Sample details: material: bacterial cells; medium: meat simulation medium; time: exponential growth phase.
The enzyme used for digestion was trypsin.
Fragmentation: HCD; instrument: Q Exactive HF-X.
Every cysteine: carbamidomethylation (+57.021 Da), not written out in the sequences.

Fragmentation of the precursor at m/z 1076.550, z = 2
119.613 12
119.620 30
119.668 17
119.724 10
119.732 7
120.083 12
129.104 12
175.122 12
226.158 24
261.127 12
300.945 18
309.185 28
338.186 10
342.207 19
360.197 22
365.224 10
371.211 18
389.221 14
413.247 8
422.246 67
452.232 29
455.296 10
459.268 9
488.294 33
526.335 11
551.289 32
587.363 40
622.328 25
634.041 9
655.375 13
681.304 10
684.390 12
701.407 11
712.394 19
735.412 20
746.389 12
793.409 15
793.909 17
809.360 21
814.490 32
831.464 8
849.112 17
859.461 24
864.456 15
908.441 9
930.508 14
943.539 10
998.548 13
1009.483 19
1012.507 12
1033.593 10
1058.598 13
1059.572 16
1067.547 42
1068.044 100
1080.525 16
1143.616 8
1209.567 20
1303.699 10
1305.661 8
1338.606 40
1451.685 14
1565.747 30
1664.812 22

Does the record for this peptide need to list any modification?
None.

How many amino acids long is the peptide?
Residues: 18.

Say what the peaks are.
y1 at 175.122, y2 at 338.186, y3 at 452.232, y5 at 681.304, y6 at 809.360, y7 at 908.441, y8 at 1009.483, y9 at 1080.525, y10 at 1209.567, y11 at 1338.606, y12 at 1451.685, y13 at 1565.747, y14 at 1664.812, y17++ at 1012.507, b2 at 226.158, b3 at 389.221, b4 at 488.294, b5 at 587.363, b6 at 701.407, b7 at 814.490, b8 at 943.539, b10 at 1143.616, b3-H2O at 371.211, b6-NH3 at 684.390, precursor-H2O++ at 1067.547, precursor-NH3++ at 1068.044, int PY at 261.127, int PYV at 360.197, int PYVV at 459.268

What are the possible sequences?
1. KPYVVNIEEATVQNDNYR 0.99

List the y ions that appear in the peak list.
y1, y2, y3, y5, y6, y7, y8, y9, y10, y11, y12, y13, y14 and y17.